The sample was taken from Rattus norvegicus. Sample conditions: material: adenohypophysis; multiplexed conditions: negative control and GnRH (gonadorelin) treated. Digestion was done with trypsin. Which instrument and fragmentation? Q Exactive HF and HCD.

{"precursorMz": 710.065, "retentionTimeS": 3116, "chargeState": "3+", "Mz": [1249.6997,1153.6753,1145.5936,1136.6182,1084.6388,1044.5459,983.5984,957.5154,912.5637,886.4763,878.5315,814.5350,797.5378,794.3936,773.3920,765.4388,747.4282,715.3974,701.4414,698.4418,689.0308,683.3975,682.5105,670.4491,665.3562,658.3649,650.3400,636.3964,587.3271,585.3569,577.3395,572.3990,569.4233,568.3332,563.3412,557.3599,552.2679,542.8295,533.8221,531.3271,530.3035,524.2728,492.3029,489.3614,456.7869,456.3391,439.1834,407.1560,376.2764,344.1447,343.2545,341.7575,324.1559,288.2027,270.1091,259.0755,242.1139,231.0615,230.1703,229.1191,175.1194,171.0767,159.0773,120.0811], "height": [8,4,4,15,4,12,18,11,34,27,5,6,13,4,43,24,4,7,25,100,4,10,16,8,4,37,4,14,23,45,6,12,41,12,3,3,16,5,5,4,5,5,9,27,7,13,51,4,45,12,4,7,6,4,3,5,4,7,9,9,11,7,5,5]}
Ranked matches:
1) [TMT6plex]-LLILDDATSALDAGNQLR (0.99)
PTMs: a TMT 6/10/11-plex tag on the N-terminus
Monoisotopic mass: 2127.1738 Da
Matched intensity: 38%
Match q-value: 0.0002
Stretches of unproven order: N15-Q16
Labelled peaks: y_1 at 175.1194 | whole tag at 230.1703 | y_2 at 288.2027 | b_1 at 343.2545 | LDD internal at 344.1447 | b_2 at 456.3391 | y_4 at 530.3035 | b_3 at 569.4233 | y_5 at 587.3271 | y_6 at 658.3649 | b_4 at 682.5105 | y_7 at 773.3920 | b_5 at 797.5378 | y_8 at 886.4763 | b_6 at 912.5637 | y_9 at 957.5154 | b_7 at 983.5984 | y_10 at 1044.5459 | b_8 at 1084.6388 | y_11 at 1145.5936 | b_9-H2O at 1153.6753
Likely co-fragmented peptide: [TMT6plex]-NLQIPPEDLIEM[Oxidation]LK[TMT6plex], 3+, precursor 709.74. Ions: y_1 at 376.2764 | y_2 at 489.3614 | b_3 at 585.3569 | y_3 at 636.3964 | b_4 at 698.4418 | y_4 at 765.4388 | b_8 at 1136.6182 | b_9 at 1249.6997